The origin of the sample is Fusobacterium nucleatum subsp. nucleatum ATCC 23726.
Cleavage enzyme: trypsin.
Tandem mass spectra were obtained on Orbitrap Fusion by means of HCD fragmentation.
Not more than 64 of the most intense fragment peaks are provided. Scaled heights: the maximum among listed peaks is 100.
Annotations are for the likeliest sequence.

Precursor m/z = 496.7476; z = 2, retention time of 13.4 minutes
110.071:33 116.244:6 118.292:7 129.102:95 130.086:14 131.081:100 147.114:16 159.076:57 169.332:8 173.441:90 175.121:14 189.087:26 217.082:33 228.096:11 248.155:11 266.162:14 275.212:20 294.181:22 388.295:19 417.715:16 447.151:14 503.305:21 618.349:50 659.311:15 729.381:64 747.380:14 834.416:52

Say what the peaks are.
ion	m/z
a2+	131.081
y1-H2O+	129.102
y6-H2O+	729.381
b2+	159.076
y7+	834.416
y5+	618.349
internal-SE	217.082
internal-SE-CO	189.087
y2+	275.212
y3+	388.295
y7++	417.715
y1+	147.114
y1-NH3+	130.086
y6+	747.380
b3-H2O+	228.096

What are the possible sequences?
SASEN(deam)DIKK, probability 95%